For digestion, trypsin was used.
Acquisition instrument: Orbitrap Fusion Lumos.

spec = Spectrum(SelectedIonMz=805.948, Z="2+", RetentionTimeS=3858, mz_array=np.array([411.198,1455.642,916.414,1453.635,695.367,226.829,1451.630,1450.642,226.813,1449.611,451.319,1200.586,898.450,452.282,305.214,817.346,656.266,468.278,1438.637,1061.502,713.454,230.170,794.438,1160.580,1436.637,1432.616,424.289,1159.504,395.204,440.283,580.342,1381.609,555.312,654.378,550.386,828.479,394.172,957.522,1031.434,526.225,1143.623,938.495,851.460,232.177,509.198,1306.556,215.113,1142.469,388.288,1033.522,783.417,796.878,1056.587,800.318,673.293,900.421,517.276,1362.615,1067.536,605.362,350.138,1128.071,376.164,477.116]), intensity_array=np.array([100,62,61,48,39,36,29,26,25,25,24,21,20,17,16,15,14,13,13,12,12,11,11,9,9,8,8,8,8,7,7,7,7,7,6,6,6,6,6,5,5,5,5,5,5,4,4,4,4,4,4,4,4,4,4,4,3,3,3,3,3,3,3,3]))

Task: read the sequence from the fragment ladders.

The precursor ion (m/z 805.948, charge 2+) has a neutral mass of 1609.881 Da.

The y-ion series, read from the C-terminus, with a start of 19.018 (water plus a proton):
y1 451.319: +432.301 = K(+304.21)
y2 550.386: +99.067 = V
y3 713.454: +163.068 = Y
y4 828.479: +115.025 = D
y5 957.522: +129.043 = E
y6 1056.587: +99.065 = V
y7 1143.623: +87.036 = S
Step from the last y ion to MH+: 467.27 = Y with the terminal +304.21

The b ladder begins at 1.007 (a proton) and is read from the N-terminus:
b1 468.278: +467.271 = Y with the terminal +304.21
b2 555.312: +87.034 = S
b3 654.378: +99.066 = V
b4 783.417: +129.039 = E
b5 898.450: +115.033 = D
b6 1061.502: +163.052 = Y
b7 1160.580: +99.078 = V
Last b -> MH+ - H2O (whole peptide): 432.30 = K(+304.21)

The matched sequence, [TMTpro]-YSVEDYVK[TMTpro], has a theoretical mass of 1609.885 Da.

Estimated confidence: secure
Explained peaks: y1 at 451.319 | y2 at 550.386 | y3 at 713.454 | y4 at 828.479 | y5 at 957.522 | y6 at 1056.587 | y7 at 1143.623 | b1 at 468.278 | b2 at 555.312 | b3 at 654.378 | b4 at 783.417 | b5 at 898.450 | b6 at 1061.502 | b7 at 1160.580 | a1 at 440.283 | a6 at 1033.522 | whole tag at 305.214